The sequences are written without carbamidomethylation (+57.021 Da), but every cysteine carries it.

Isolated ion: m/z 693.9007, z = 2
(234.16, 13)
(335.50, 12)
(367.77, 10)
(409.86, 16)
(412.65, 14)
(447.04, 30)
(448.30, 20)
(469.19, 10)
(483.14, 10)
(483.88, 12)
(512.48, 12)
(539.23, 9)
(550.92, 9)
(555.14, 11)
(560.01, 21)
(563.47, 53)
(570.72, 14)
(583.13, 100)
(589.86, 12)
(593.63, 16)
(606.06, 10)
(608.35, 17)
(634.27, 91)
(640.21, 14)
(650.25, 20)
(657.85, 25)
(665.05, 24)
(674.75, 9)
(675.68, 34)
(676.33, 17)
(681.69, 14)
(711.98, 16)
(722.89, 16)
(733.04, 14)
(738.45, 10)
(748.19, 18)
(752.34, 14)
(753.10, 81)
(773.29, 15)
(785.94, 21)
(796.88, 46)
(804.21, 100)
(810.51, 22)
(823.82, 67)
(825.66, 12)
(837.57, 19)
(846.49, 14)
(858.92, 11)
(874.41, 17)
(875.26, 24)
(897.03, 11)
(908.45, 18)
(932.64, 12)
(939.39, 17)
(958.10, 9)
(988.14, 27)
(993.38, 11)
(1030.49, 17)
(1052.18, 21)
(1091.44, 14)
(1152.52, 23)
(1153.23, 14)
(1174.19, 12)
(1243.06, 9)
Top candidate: AVVELAGIADITSK (near certain, 99%)
PTMs: none | Molecular formula: C61H107N15O21 | From protein: Small ribosomal subunit protein uS5 (rpsE, A0A2T5IP79)
Fragment matches:
234.16: y2+
448.30: y4+
555.14: a6+
583.13: b6+
634.27: y6+
640.21: b7+
753.10: b8+
804.21: y8+
875.26: y9+
939.39: b10+

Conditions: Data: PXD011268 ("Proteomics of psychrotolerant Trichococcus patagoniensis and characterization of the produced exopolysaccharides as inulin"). This sample is of Trichococcus patagoniensis origin. Conditions of this sample: strain: DSM 18806T; material: cells; treatment: growth at 0 °C; extract: French press lysate, in-gel tryptic digest; fraction: gel slice c. The proteins were cleaved with trypsin. Note that the data were acquired on LTQ Orbitrap with CID fragmentation. Expect fragment mass errors of up to 0.5 m/z.